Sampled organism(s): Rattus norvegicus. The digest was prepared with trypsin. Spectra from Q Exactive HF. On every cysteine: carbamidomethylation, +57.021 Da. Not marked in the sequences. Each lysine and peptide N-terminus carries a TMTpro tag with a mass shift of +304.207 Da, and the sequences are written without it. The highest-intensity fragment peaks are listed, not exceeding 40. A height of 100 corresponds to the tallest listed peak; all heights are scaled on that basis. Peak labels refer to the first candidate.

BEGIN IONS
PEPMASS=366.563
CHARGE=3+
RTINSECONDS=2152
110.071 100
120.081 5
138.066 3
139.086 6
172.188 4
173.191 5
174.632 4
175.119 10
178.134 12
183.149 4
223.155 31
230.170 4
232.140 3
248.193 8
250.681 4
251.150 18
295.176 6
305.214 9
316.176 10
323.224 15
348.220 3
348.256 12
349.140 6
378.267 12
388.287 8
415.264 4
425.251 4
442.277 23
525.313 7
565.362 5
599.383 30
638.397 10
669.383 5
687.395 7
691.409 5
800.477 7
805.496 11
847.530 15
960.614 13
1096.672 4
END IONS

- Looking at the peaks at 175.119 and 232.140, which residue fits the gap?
  Difference 57.021, in line with glycine (G) (residue mass 57.021).

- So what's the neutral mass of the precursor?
  Take the m/z, subtract 1.00728, multiply what remains by 3, and you get 1096.667 Da.

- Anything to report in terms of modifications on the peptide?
  No modification to report.

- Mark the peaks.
  110.071 [H immonium], 442.277 [b1], 638.397 [b3-H2O], 175.119 [y1], 305.214 [tag ion], 525.313 [y5-H2O], 425.251 [y4-NH3], 232.140 [y2]

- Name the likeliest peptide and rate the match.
  1. HLTPLGR | good

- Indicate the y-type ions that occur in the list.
  y1 and y2.

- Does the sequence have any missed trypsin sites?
  No.